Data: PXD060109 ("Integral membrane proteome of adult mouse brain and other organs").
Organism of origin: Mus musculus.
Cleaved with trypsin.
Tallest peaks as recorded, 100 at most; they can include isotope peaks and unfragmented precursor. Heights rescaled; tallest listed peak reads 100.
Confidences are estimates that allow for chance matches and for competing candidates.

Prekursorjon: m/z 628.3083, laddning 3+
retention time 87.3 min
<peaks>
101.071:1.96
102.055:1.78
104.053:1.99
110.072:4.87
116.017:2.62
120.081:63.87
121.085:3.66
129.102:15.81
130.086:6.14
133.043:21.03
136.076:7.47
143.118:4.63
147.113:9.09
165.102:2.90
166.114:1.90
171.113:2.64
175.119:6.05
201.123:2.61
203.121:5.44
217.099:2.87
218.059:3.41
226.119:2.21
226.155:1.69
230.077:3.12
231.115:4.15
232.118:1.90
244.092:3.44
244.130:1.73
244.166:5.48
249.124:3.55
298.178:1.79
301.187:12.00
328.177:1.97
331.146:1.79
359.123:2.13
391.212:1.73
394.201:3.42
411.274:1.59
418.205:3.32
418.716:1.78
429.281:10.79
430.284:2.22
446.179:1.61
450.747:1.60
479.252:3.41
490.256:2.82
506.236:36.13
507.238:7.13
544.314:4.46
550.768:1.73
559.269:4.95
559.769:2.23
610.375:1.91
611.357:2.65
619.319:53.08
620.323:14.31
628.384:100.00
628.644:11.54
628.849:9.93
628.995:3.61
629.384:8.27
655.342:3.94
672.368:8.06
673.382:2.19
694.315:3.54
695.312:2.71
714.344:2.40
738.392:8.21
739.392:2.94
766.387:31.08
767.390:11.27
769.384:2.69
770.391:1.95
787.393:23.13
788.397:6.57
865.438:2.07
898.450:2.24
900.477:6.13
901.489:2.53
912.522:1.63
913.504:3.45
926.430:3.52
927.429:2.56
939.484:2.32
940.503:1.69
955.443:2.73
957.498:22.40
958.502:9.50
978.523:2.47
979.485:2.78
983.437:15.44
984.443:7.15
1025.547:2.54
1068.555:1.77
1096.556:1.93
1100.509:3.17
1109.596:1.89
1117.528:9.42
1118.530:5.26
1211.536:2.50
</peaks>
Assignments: 147.113 -> y1 +K | 244.166 -> y2 +P | 301.187 -> y3 +G | 429.281 -> y4 +K | 544.314 -> y5 +D | 672.368 -> y6 +Q | 787.393 -> y7 +D | 394.201 -> y7^2 | 900.477 -> y8 +L | 450.747 -> y8^2 | 957.498 -> y9 +G | 479.252 -> y9^2 | 1117.528 -> y10 +C[Carbamidomethyl] | 559.269 -> y10^2 | 391.212 -> b3 +RAY | 506.236 -> b4 +D | 619.319 -> b5 +L | 766.387 -> b6 +F | 983.437 -> b8 +C[Carbamidomethyl]G | 129.102 -> y1-H2O | 130.086 -> y1-NH3 | 226.155 -> y2-H2O | 411.274 -> y4-H2O | 655.342 -> y6-NH3 | 328.177 -> y6-NH3^2 | 769.384 -> y7-H2O | 939.484 -> y9-H2O | 1100.509 -> y10-NH3 | 738.392 -> a6 | 955.443 -> a8 | 143.118 -> int. GL-CO | 171.113 -> int. GL | 218.059 -> int. C[Carbamidomethyl]G | 244.092 -> int. DQ | 244.130 -> int. DK | 331.146 -> int. C[Carbamidomethyl]GL | 101.071 -> immonium Q | 120.081 -> immonium F | 133.043 -> immonium C(cam) | 136.076 -> immonium Y | 121.085 -> immonium F isotope | 430.284 -> y4 isotope | 507.238 -> b4 isotope | 559.769 -> y10^2 isotope | 620.323 -> b5 isotope | 739.392 -> a6 isotope | 767.390 -> b6 isotope | 770.391 -> y7-H2O isotope | 788.397 -> y7 isotope | 958.502 -> y9 isotope | 984.443 -> b8 isotope | 1118.530 -> y10 isotope
Assignment: RAYDLFC[Carbamidomethyl]GLDQDKGPK
Estimated probability: 99%
Elemental formula: C82H127N23O26S
Theoretical neutral mass: 1881.9043 Da
Precursor mass error: -0.7 ppm
Matched intensity: 67%
Organism: Mus musculus
Residues whose order the peaks leave open: R1-Y3